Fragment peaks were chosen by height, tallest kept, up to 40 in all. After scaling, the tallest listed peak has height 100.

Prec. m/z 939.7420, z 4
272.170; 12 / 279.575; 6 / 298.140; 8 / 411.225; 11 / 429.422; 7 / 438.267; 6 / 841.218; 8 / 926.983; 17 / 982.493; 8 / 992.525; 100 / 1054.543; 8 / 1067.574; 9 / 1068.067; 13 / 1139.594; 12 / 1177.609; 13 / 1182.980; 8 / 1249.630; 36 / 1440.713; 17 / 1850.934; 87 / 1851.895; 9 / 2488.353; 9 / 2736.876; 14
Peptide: KFPDAQIATYNPYLGIIPAEISDVFPASHNLTPR
ID confidence: possible, 60%
Alternative assignments: n/a
Neutral mass: 3754.939 Da
Peak assignments: 272.170 (y2); 992.525 (y9); 1139.594 (y10); 1440.713 (y13); 1850.934 (y17); 1067.574 (y20^2); 1249.630 (b11); 298.140 (PAE internal); 411.225 (IPAE internal); 1068.067 (y20^2 13C)

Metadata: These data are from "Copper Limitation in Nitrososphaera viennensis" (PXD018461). The biological material was derived from Nitrososphaera viennensis EN76. The sample: strain: EN76; material: cells; treatment: copper limitation (TETA chelator); time: 13 days; extract: TRIzol protein extract. Enzymatic digestion was performed using trypsin. The instrument in this experiment was Q Exactive Plus. Fragments with a clear isotope pattern were recalculated as singly charged ions.